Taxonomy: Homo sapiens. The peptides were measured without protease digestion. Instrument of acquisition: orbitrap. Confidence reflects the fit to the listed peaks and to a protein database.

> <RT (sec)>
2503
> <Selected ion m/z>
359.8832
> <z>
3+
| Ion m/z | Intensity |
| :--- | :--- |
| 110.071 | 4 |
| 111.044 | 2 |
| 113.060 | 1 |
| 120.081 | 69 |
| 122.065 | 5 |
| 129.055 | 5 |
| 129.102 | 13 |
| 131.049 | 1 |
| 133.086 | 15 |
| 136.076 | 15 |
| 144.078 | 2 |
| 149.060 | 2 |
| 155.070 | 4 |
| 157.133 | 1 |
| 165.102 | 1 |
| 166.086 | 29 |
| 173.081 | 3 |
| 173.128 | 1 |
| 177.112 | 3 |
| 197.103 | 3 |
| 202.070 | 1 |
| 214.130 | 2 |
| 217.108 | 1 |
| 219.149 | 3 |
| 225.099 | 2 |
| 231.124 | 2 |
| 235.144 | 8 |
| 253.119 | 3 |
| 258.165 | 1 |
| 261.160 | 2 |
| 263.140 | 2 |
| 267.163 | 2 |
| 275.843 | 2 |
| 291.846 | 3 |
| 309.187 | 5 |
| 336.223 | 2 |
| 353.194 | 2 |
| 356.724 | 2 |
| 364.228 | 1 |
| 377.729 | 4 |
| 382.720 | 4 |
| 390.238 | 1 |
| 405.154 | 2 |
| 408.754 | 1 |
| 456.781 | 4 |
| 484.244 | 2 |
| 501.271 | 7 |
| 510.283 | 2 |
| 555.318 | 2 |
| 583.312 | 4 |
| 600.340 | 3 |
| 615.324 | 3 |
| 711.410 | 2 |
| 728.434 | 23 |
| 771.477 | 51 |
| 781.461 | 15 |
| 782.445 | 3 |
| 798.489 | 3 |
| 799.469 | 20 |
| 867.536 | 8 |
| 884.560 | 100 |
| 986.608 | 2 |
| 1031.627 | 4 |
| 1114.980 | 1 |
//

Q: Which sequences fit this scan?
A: GRMRVKAIF
Conf.: near certain

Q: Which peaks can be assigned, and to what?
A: imm. F (120.081), a7 (771.477), y1 (166.086), b6 (728.434), b7 (799.469), b7-H2O (781.461), b4 (501.271), b8²⁺ (456.781), b5-NH3 (583.312), b5 (600.340), b7-NH3 (782.445), b2-NH3 (197.103), b6-NH3 (711.410), b4-NH3 (484.244), b2 (214.130), y2-H2O (261.160)

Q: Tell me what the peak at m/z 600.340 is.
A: Ion: b5. m/z: 600.340. Corresponds to the first 5 residues (GRMRV), charge 1+.

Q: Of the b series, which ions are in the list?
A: b2, b4, b5, b6, b7 and b8.